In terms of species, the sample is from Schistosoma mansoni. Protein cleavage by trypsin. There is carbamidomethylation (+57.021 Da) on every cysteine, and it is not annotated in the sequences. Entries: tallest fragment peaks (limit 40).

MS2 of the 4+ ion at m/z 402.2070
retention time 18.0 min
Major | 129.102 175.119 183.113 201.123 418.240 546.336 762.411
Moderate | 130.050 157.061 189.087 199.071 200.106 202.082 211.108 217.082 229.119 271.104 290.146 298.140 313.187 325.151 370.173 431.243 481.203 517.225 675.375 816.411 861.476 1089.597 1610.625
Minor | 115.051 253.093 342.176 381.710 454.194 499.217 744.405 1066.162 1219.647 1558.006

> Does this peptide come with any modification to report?
No, none.

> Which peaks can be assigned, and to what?
175.119: y1 +R
290.146: y2 +D
418.240: y3 +K
546.336: y4 +K
675.375: y5 +E
762.411: y6 +S
381.710: y6^2
861.476: y7 +V
431.243: y7^2
1089.597: y9 +VE
517.225: b6
744.405: y6-H2O
370.173: b5-H2O
499.217: b6-H2O
129.102: a2
115.051: int. GG
189.087: int. SE-CO
199.071: int. SE-H2O
201.123: int. EV-CO
202.082: int. GGS
211.108: int. EV-H2O
217.082: int. SE
229.119: int. EV

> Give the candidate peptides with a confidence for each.
1. VGGSSEVEVSEKKDR (high, 99%)

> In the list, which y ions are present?
y1, y2, y3, y4, y5, y6, y7 and y9.

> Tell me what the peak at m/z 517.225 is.
m/z 517.225 is due to b6, that is, the first 6 residues (VGGSSE), charge 1+.